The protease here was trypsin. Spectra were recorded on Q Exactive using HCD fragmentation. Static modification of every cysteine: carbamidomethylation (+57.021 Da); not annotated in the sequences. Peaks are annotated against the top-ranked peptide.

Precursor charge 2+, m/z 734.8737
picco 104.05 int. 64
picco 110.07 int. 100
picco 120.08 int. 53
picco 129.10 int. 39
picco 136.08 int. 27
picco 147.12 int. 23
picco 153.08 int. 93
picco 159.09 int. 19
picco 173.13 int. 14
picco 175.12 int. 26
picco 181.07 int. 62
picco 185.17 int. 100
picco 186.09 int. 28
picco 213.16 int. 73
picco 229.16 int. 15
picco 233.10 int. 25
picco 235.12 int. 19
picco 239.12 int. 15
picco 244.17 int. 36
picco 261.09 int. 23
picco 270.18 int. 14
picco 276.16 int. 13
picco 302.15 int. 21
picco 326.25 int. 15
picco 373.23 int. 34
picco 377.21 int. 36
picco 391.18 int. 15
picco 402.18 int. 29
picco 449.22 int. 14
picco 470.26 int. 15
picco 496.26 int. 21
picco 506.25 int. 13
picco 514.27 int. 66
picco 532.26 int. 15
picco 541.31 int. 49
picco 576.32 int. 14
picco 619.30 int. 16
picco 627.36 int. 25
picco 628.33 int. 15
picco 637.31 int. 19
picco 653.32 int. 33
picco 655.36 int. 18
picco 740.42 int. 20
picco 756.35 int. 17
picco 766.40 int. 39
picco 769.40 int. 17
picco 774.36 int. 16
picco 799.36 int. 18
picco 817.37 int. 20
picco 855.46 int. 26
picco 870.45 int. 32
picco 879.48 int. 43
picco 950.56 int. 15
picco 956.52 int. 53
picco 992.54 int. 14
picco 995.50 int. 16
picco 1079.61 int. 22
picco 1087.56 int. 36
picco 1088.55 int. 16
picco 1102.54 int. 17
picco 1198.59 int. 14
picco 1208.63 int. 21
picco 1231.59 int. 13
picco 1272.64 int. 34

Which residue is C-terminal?
Arginine [R].

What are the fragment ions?
* 175.12 = y1
* 377.21 = y3
* 506.25 = y4
* 653.32 = y5
* 766.40 = y6
* 879.48 = y7
* 992.54 = y8
* 1079.61 = y9
* 1208.63 = y10
* 261.09 = b2
* 233.10 = a2
* 104.05 = immonium M
* 120.08 = immonium F

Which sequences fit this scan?
1. MEESLLLFEAMR: high, 99%